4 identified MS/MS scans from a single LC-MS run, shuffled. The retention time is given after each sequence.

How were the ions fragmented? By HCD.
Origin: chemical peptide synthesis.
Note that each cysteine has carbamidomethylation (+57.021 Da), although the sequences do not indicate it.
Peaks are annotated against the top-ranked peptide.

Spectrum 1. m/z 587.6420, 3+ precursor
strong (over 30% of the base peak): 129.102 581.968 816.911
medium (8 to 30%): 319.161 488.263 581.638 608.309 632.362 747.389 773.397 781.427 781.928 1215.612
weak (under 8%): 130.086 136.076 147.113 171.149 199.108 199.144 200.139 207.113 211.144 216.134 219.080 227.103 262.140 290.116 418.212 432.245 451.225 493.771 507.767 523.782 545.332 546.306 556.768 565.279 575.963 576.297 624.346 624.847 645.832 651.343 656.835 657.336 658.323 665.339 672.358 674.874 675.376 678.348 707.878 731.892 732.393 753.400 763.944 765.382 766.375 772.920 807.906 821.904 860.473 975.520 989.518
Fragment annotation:
y1 147.113
y2 262.140
y3 319.161
y4 432.245
y5 545.332
y6 632.362
y7 747.389
y8 860.473
y9 989.518
y11 1215.612
y11^2+ 608.309
y12^2+ 672.358
y13^2+ 707.878
y14^2+ 773.397
y15^2+ 816.911
b2 216.134
b4 418.212
b5 546.306
b8^2+ 451.225
b9^2+ 507.767
b10^2+ 565.279
b12^2+ 665.339
b15^2+ 807.906
y1-H2O 129.102
y1-NH3 130.086
b2-NH3 199.108
b10-NH3^2+ 556.768
p-H2O^3+ 581.638
p-NH3^3+ 581.968
int. AK 200.139
int. SM 219.080
int. PE 227.103
int. SMA 290.116
Sequences that fit: {"KSMAKPEELDSLIGDK": "secure, 99%"}
Retention time: 32.9 min

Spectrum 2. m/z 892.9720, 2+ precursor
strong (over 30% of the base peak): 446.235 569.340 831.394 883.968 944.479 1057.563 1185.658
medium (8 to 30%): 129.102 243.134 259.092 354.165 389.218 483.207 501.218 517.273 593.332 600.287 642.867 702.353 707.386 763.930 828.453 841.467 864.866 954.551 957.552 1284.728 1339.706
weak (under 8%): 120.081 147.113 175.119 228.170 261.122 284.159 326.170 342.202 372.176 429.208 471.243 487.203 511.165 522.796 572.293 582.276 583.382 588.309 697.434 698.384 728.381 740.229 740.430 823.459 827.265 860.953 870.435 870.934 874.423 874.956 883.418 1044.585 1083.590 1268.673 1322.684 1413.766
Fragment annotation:
y1 175.119
y4 446.235
y5 517.273
y6 588.309
y7 702.353
y8 831.394
y9 944.479
y10 1057.563
y11 1185.658
y11^2+ 593.332
y12 1284.728
y12^2+ 642.867
y13 1413.766
y13^2+ 707.386
y14^2+ 763.930
y15^2+ 828.453
b2 259.092
b3 372.176
b4 501.218
b5 600.287
b6 728.381
b7 841.467
b8 954.551
b9 1083.590
b11 1268.673
b12 1339.706
y4-NH3 429.208
y13-H2O^2+ 698.384
b3-H2O 354.165
b4-H2O 483.207
b5-H2O 582.276
b7-H2O 823.459
b12-NH3 1322.684
a5 572.293
p-H2O^2+ 883.968
int. VK 228.170
int. EL 243.134
int. LEV 342.202
int. ELEV 471.243
Sequences that fit: {"EELEVKILENAAPSSR": "secure, 99%"}
Retention time: 38.2 min

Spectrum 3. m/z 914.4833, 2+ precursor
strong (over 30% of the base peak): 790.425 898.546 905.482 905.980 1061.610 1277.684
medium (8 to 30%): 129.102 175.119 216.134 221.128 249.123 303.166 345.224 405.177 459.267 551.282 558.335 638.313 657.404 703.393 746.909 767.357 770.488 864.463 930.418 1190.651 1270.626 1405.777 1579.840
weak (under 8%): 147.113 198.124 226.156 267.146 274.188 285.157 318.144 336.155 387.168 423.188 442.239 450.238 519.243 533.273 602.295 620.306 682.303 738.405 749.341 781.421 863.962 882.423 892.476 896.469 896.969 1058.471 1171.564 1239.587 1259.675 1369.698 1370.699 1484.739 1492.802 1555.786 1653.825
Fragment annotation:
y1 175.119
y2 274.188
y3 345.224
y4 459.267
y5 558.335
y6 657.404
y7 770.488
y8 898.546
y9 1061.610
y10 1190.651
y11 1277.684
y12 1405.777
y12^2+ 703.393
y13 1492.802
y13^2+ 746.909
y14 1579.840
y14^2+ 790.425
y15^2+ 863.962
b2 249.123
b3 336.155
b4 423.188
b5 551.282
b6 638.313
b7 767.357
b8 930.418
b9 1058.471
b10 1171.564
b11 1270.626
b12 1369.698
y4-NH3 442.239
y11-H2O 1259.675
y14-H2O^2+ 781.421
b3-H2O 318.144
b4-H2O 405.177
b5-H2O 533.273
b6-H2O 620.306
b7-H2O 749.341
a2 221.128
p-H2O^2+ 905.482
int. SK-H2O 198.124
int. SK 216.134
int. VNA 285.157
int. SSK 303.166
int. FSSK 450.238
y15^2+ 13C 864.463
p-H2O^2+ 13C 905.980
b12 13C 1370.699
Sequences that fit: {"TFSSKSEYQLVVNAVR": "secure, 99%"}
Retention time: 38.4 min

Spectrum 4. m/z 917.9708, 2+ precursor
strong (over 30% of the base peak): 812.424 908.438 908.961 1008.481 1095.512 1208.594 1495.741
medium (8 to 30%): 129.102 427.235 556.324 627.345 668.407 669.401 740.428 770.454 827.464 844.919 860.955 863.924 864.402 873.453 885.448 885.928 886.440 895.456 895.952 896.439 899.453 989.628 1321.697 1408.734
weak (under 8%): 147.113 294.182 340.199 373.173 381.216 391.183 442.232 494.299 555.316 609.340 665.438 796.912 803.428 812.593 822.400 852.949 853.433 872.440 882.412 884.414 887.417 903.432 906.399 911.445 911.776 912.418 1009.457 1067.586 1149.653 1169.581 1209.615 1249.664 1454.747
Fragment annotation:
y1 147.113
y2 294.182
y3 381.216
y4 494.299
y7 911.445
y8 1008.481
y9 1095.512
y10 1208.594
y11 1321.697
y12 1408.734
y13 1495.741
y14^2+ 812.424
y15^2+ 860.955
b3 340.199
b4 427.235
b6 627.345
b7 740.428
b8 827.464
b13 1454.747
b15^2+ 844.919
y1-H2O 129.102
y14-H2O^2+ 803.428
b6-H2O 609.340
p-H2O^2+ 908.961
Sequences that fit: {"NPKSSILSPCQELSFK": "secure, 99%"}
Retention time: 37.0 min